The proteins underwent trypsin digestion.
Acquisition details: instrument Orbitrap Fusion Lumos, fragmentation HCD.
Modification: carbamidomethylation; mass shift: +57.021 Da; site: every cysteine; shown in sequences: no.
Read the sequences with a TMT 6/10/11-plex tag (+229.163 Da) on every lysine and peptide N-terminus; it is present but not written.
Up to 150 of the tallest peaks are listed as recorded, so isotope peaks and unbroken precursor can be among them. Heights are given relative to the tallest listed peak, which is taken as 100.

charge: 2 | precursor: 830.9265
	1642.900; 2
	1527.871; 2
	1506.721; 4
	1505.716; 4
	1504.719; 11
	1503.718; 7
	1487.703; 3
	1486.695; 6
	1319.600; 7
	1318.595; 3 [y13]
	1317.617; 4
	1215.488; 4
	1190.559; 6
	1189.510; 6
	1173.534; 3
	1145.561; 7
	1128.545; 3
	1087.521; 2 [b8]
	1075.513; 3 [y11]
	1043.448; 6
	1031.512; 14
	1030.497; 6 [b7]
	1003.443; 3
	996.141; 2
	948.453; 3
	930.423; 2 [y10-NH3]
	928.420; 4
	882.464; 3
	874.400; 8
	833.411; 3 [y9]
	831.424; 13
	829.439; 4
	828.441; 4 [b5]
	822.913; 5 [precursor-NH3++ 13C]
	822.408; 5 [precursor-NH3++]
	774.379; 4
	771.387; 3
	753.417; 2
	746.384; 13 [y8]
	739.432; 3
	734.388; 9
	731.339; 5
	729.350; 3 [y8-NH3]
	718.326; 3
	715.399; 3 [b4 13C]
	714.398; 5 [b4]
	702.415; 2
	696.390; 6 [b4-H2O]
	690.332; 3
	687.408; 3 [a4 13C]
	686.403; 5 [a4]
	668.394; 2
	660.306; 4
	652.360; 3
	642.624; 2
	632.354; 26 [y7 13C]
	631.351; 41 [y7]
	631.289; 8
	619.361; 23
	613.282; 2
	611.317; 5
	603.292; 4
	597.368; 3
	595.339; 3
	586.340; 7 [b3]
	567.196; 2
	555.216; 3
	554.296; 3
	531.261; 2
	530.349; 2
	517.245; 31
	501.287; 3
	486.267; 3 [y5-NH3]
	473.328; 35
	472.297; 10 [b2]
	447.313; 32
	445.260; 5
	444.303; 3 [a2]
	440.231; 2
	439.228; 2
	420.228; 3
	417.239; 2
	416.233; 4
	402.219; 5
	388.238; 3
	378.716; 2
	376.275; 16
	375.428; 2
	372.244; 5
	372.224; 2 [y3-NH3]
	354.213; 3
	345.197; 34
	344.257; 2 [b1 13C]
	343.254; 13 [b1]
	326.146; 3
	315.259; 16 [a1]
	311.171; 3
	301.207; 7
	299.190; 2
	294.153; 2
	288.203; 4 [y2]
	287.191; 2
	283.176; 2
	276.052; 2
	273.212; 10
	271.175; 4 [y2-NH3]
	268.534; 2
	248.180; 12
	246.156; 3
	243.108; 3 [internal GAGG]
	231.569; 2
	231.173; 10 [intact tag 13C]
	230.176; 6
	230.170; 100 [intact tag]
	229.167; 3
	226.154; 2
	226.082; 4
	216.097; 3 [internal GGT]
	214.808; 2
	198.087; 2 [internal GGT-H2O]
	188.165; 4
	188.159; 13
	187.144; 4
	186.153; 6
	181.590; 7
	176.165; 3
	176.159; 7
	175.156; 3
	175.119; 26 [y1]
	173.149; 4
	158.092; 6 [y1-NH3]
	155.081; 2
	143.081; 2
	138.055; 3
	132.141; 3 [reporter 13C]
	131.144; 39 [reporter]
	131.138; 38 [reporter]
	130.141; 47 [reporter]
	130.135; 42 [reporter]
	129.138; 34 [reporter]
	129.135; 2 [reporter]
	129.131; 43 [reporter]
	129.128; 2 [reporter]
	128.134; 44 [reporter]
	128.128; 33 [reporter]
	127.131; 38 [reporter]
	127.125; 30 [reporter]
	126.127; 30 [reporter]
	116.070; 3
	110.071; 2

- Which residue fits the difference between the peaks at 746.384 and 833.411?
  Subtraction gives 87.027, which matches the residue mass of serine (S) (87.032).

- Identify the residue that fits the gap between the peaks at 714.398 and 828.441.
  The step is 114.043; asparagine (N) has residue mass 114.043 and matches it.

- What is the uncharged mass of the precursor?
  1659.838 Da = 2 × (m/z − 1.00728).

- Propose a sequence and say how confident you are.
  {"IENQNSDGAGGTIR": "99%"}
Likely interfering peptide: AAEEEDEADPK (2+, m/z 831.42): b2 372.24, y1 376.28, y2 473.33, b3 501.29, b6 874.40, b7 1003.44, b9 1189.51